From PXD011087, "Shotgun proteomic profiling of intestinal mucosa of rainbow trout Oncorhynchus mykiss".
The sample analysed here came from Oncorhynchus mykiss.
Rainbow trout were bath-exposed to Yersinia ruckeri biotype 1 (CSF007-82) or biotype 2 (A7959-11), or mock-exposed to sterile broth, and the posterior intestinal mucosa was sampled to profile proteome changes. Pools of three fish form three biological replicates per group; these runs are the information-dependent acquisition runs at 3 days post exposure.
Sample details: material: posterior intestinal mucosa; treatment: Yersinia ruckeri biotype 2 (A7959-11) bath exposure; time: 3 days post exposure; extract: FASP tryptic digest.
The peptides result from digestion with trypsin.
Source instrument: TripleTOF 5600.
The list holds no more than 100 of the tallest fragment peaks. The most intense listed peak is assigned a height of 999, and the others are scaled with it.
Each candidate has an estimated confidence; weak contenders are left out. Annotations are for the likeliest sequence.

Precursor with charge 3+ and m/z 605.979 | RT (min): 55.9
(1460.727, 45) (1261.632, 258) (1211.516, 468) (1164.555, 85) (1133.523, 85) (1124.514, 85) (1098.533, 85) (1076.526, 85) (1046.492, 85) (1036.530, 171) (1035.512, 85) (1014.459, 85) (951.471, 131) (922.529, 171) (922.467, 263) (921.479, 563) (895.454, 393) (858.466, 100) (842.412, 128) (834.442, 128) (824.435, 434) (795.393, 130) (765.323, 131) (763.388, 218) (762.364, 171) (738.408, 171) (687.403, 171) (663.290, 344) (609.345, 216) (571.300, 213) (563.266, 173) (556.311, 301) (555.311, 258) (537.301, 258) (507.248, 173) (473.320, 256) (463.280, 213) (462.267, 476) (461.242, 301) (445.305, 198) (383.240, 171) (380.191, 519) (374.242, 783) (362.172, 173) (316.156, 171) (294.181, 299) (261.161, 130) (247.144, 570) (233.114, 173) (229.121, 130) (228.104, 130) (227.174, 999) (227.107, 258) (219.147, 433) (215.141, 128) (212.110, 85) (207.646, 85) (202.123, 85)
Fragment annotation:
b2-NH3	227.107
y2	294.181
y8++	461.242
y4	462.267
b5-H2O	537.301
b5	555.311
y5	609.345
b7-H2O	763.388
y7	824.435
b8	895.454
y8	921.479
y9	1035.512
y10	1164.555
y11	1261.632
Peptide candidates: {"DKTPLPENPSQFPAFK": "99%"}
Mods: none; Elemental formula: C84H126N20O25; Monoisotopic mass: 1814.9203 Da; Source protein: Junctional adhesion molecule A (LOC110490948, A0A8K9XKM3); Location: 162-177; Measured neutral mass: 1814.915 Da; Order taken from the database: D1-L5, S10-Q11, P13-A14, F15-K16